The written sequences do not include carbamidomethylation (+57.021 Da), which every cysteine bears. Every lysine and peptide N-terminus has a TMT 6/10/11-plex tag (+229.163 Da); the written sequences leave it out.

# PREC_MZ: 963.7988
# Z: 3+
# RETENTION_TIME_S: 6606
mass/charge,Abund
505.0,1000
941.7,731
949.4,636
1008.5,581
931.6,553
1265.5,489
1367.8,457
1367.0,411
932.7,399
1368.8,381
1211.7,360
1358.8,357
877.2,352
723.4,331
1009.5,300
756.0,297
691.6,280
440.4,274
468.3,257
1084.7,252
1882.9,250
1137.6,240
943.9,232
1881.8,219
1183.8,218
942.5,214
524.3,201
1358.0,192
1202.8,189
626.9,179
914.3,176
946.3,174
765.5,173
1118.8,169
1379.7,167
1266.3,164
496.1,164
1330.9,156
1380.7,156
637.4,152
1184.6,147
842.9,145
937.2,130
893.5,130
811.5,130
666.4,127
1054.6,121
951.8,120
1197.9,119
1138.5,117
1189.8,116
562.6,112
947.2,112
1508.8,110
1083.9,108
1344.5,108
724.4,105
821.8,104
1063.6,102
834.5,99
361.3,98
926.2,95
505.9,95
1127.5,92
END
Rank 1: MYLQQDELEEEEDERGPTPPVR
Estimated confidence: very strong
PTMs: only the fixed ones; Calculated monoisotopic mass: 2888.3701 Da; Share of listed intensity explained: 51%; Bonds covered: 15 of 21; Source protein: Roundabout homolog 1 (ROBO1, Q9Y6N7); Residues: 1223-1244; Stretches of unproven order: D6-E7, L8-E9, D13-E14, P17-T18, P19-V21
Peak identities:
ion	m/z
b1	361.3
y8^2	440.4
y4	468.3
y9^2 or b6^2	505.0
b2	524.3
y10^2	562.6
y11^2	626.9
b3	637.4
y6	666.4
y12^2	691.6
y7	723.4
y7 isotope	724.4
y13^2	756.0
b4	765.5
y15^2	877.2
b5	893.5
y16^2 or b13^2	941.7
y9 or b6	1008.5
b15^2	1083.9
b7	1137.6
b7 isotope	1138.5
y20^2	1183.8
b18^2	1211.7
y21^2	1265.5
b21^2	1358.0
b9	1379.7
b9 isotope	1380.7
b10	1508.8
b13 or y16	1881.8

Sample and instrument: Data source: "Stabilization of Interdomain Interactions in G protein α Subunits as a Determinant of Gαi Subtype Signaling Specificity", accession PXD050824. In terms of species, the sample is from Homo sapiens. Digestion of the proteins employed trypsin. Fragmentation was carried out by CID, with Orbitrap Fusion as the instrument. Low-resolution MS/MS; allow 0.5 m/z on fragment masses.